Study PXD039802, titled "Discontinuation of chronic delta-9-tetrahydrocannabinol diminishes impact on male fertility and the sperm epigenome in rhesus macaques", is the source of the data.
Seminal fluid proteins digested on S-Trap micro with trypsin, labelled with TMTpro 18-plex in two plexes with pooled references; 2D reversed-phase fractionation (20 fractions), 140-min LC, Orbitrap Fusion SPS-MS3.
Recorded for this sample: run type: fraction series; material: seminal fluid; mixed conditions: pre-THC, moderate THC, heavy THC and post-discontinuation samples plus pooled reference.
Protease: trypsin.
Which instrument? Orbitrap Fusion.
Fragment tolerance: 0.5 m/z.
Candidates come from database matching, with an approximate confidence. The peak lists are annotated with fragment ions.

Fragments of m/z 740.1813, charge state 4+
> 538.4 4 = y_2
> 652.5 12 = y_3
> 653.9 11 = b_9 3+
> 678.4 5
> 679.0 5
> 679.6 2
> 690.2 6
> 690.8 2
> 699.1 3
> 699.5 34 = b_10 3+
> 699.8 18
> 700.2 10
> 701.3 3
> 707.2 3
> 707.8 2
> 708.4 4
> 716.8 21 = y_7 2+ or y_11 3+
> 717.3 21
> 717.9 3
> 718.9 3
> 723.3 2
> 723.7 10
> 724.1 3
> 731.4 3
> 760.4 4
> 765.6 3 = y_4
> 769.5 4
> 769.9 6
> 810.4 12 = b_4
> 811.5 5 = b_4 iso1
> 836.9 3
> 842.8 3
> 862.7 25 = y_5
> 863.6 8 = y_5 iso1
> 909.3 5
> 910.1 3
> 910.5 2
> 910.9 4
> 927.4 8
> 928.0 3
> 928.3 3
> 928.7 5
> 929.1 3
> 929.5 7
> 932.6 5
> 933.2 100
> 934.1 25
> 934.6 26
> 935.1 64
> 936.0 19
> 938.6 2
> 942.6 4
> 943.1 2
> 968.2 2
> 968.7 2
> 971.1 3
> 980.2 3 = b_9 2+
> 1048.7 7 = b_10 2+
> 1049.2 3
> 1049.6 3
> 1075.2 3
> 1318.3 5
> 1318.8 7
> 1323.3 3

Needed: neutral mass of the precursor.
2956.696 Da, from (m/z − 1.00728) × 4.

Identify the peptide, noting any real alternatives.
(tmtpro)-EC(cam)TDLK(tmtpro)GNK(tmtpro)HPINSK(tmtpro)
Probability correct: 0.99